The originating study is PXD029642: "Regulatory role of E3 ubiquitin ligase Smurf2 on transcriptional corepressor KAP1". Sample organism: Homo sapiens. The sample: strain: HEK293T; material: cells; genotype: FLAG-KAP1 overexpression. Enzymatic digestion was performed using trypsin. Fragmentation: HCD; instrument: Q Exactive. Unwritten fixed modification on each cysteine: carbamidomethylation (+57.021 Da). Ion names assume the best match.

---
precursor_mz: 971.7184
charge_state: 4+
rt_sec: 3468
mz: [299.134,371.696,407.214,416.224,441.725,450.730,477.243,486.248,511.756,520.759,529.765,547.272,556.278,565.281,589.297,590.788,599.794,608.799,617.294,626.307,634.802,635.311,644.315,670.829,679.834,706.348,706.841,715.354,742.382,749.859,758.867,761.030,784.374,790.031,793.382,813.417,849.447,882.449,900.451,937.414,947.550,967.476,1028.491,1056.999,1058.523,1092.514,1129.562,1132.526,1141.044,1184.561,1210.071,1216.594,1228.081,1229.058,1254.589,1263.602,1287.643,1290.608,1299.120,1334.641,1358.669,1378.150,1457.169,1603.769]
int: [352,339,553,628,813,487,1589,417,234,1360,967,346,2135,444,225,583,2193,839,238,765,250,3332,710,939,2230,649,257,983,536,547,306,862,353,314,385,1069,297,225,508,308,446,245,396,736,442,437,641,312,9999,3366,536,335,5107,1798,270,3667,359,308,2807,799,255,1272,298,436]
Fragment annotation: 1028.491 y18^2, 1056.999 y19^2, 1092.514 y20^2, 1141.044 y21^2, 761.030 y21^3, 1184.561 y22^2, 790.031 y22^3, 1228.081 y23^2, 1263.602 y24^2, 1299.120 y25^2, 1334.641 y26^2, 1378.150 y27^2, 1457.169 y29^2, 416.224 b4, 742.382 b8, 371.696 b8^2, 813.417 b9, 407.214 b9^2, 900.451 b10, 450.730 b10^2, 486.248 b11^2, 1058.523 b12, 529.765 b12^2, 1129.562 b13, 565.281 b13^2, 1216.594 b14, 608.799 b14^2, 1287.643 b15, 644.315 b15^2, 1358.669 b16, 679.834 b16^2, 715.354 b17^2, 758.867 b18^2, 1603.769 b19, 1132.526 y21-NH3^2, 1254.589 y24-H2O^2, 1290.608 y25-NH3^2, 882.449 b10-H2O, 441.725 b10-H2O^2, 477.243 b11-H2O^2, 520.759 b12-H2O^2, 556.278 b13-H2O^2, 599.794 b14-H2O^2, 635.311 b15-H2O^2, 670.829 b16-H2O^2, 706.348 b17-H2O^2, 706.841 b17-NH3^2, 749.859 b18-H2O^2, 793.382 b19-H2O^2
Top candidate: RSTAPSAAASASASAAASSPAGGGAEALELLEHCGVCRER
Certainty: 90%
Mods: only the fixed ones
Mass error: +2.8 ppm
Intensity explained: 89%
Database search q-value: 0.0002
Order not fixed by the main ion series: R1-A4, P5-A8, G23-R40